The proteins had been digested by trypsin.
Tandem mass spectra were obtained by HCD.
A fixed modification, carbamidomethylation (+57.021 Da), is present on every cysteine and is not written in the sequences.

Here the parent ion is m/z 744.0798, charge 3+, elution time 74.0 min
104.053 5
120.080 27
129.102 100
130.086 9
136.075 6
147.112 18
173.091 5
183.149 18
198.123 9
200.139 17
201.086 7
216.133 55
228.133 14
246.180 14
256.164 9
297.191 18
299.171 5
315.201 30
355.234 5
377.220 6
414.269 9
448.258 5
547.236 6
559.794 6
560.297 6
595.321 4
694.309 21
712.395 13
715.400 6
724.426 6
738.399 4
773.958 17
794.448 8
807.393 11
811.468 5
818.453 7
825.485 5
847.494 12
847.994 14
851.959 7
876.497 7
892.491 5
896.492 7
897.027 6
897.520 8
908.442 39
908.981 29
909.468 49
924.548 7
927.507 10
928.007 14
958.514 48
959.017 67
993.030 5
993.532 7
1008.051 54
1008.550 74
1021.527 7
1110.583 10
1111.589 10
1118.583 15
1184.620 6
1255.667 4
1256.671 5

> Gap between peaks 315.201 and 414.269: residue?
gap=99.068; residue=valine (V); residue mass=99.068

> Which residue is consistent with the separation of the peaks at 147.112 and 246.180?
Gap: 99.068 | Match: valine (V) | Residue mass: 99.068

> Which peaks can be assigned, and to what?
104.053	M immonium
120.080	F immonium
129.102	y(1)-H2O+
130.086	y(1)-NH3+
147.112	y(1)+
198.123	b(2)-H2O+
216.133	b(2)+
246.180	y(2)+
297.191	b(3)-H2O+
315.201	b(3)+
377.220	y(3)+
414.269	b(4)+
448.258	y(4)+
595.321	y(5)+
738.399	prec-NH3+++
794.448	y(14)++
818.453	b(15)++
851.959	y(15)++
876.497	y(8)+
908.981	y(16)++
927.507	b(17)++
928.007	b(17)++ isotope
958.514	y(17)++
959.017	y(17)++ isotope
993.030	b(18)++
993.532	b(18)++ isotope
1008.051	y(18)++
1008.550	y(18)++ isotope
1255.667	b(11)+
1256.671	b(11)+ isotope

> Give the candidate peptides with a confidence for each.
SKVVNDEEVVRVPLAFAMVK
Confidence in the match: 0.99
Competing matches: none in contention

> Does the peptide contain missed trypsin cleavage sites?
Yes, 2: after K2 and R11.

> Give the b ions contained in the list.
b2, b3, b4, b11, b15, b17 and b18.

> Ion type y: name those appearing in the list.
y1, y2, y3, y4, y5, y8, y14, y15, y16, y17 and y18.

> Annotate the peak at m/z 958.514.
The annotation at m/z 958.514 is y(17)++, which stands for the last 17 residues (VNDEEVVRVPLAFAMVK), charge 2+.